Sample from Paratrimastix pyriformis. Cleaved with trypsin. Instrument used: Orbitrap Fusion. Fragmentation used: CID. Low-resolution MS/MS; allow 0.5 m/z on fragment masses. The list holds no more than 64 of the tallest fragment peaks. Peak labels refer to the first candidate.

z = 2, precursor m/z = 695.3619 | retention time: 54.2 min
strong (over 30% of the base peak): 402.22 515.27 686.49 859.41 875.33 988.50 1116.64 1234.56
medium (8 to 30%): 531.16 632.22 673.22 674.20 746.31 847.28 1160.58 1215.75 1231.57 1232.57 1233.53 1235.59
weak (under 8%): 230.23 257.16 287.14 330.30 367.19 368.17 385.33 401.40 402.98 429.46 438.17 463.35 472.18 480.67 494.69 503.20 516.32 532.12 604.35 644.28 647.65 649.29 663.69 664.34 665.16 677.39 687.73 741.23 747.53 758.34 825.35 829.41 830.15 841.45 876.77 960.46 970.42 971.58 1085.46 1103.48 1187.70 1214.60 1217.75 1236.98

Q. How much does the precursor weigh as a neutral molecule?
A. 1388.709 Da, the result of (m/z minus 1.00728) times 2.

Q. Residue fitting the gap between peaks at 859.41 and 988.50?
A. With a residue mass of 129.04, glutamate (E) matches the gap of 129.09.

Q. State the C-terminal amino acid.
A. R (arginine).

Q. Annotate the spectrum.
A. 515.27 y4 | 644.28 y5 +E | 758.34 y6 +N | 859.41 y7 +T | 988.50 y8 +E | 1103.48 y9 +D | 287.14 b1 +[TMT6plex]-G | 531.16 b3 +DE | 632.22 b4 +T | 746.31 b5 +N | 875.33 b6 +E | 1116.64 b8 +IQ | 1215.75 b9 +V | 257.16 y2-NH3 | 841.45 y7-H2O | 1085.46 y9-H2O | 503.20 a3 | 604.35 a4 | 847.28 a6 | 960.46 a7 | 402.22 y3 or b2 | 686.49 p-H2O++ | 516.32 y4 isotope | 532.12 b3 isotope

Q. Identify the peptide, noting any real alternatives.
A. [TMT6plex]-GDETNEIQVR, 0.99

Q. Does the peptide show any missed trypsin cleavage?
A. No.